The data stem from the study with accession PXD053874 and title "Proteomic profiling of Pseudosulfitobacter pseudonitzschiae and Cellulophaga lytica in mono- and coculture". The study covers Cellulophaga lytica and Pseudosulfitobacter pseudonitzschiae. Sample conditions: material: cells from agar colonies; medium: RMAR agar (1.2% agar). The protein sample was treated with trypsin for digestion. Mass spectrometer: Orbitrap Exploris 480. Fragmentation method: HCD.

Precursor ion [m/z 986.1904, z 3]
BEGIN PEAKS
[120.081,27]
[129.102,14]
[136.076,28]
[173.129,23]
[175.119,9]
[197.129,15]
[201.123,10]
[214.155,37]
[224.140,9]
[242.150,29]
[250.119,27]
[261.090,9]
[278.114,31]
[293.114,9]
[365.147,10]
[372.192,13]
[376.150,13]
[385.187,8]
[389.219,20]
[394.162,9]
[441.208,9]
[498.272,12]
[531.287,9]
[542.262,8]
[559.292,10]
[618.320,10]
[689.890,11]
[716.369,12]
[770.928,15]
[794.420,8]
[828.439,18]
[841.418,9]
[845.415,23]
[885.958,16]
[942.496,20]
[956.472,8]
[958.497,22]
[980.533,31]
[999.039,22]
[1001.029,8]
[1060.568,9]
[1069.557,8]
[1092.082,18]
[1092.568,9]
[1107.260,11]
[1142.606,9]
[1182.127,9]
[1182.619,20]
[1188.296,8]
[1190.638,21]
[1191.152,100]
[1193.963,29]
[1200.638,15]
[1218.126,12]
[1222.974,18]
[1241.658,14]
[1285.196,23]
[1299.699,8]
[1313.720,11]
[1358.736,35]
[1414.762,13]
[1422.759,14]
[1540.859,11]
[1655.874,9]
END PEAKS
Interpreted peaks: 120.081 Imm-F; 175.119 y1; 214.155 a2; 224.140 b2-H2O; 242.150 b2; 372.192 b3-NH3; 385.187 internal PTW; 389.219 b3; 498.272 internal PTWL; 531.287 y5; 559.292 b5-H2O; 716.369 y7; 770.928 y14++; 845.415 y8; 958.497 y9; 1069.557 y10-NH3; 1182.127 y21-NH3++; 1182.619 y11-H2O; 1190.638 y21++; 1200.638 y11; 1313.720 y12; 1414.762 y25++; 1540.859 y14
Likeliest peptide: QLFSTPTWLIDNNILNKIENAGAVER
Match confidence: 0.90
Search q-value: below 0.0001
Protein: Zinc-dependent metalloprotease (Celly_0681, F0RBB3)
Position in protein: 662-687
Taxon: Cellulophaga lytica
Measured neutral mass: 2955.549 Da
Residues the ladder does not order: S4-T5, P6-N12, N13-I14, N16-K17, N20-A21, G22-E25